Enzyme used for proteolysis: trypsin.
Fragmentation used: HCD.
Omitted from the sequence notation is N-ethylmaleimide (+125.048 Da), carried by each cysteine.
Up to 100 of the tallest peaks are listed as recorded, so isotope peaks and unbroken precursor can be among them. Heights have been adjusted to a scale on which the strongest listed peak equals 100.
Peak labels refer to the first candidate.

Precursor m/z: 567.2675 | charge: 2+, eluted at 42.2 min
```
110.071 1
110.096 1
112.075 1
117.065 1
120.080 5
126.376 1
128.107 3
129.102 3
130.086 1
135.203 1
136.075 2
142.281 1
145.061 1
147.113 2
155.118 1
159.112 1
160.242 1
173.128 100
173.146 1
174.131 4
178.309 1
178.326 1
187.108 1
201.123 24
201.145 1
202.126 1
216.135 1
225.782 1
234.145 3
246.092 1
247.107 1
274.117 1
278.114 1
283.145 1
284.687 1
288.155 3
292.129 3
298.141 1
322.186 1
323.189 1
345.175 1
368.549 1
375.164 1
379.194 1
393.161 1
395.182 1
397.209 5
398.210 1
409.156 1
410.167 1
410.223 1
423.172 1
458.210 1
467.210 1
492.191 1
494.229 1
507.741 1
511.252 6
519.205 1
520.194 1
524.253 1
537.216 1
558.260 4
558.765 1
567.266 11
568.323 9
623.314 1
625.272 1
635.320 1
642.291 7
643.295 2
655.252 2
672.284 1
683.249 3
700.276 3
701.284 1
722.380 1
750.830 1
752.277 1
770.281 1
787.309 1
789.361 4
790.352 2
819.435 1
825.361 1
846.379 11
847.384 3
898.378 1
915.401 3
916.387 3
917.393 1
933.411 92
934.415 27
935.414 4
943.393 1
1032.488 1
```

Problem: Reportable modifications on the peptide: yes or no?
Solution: No, nothing to report.

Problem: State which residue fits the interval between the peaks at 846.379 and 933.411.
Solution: gap=87.032; residue=serine (S); residue mass=87.032

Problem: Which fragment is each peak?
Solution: 147.113 (y1 +K), 234.145 (y2 +S), 397.209 (y3 +Y), 511.252 (y4 +N), 642.291 (y5 +M), 789.361 (y6 +F), 395.182 (y6++), 846.379 (y7 +G), 933.411 (y8 +S), 467.210 (y8++), 1032.488 (y9 +V), 201.123 (b2 +TV), 288.155 (b3 +S), 345.175 (b4 +G), 129.102 (y1-H2O), 130.086 (y1-NH3), 216.135 (y2-H2O), 379.194 (y3-H2O), 494.229 (y4-NH3), 625.272 (y5-NH3), 915.401 (y8-H2O), 916.387 (y8-NH3), 458.210 (y8-H2O++), 507.741 (y9-H2O++), 173.128 (a2), 558.260 (precursor-H2O++), 567.266 (precursor++), 117.065 (internal SG-CO), 145.061 (internal SG), 159.112 (internal VS-CO), 187.108 (internal VS), 246.092 (internal MN), 274.117 (internal SGF-H2O), 278.114 (internal NY), 292.129 (internal SGF), 393.161 (internal FMN), 409.156 (internal MNY), 423.172 (internal SGFM), 120.080 (imm F), 136.075 (imm Y), 174.131 (a2 isotope), 202.126 (b2 isotope), 398.210 (y3 isotope), 558.765 (precursor-H2O++ isotope), 643.295 (y5 isotope), 847.384 (y7 isotope), 917.393 (y8-NH3 isotope), 934.415 (y8 isotope), 935.414 (y8 2nd isotope)

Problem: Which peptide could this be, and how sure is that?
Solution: TVSGFMNYSK, probability 0.99

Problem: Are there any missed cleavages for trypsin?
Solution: None were missed.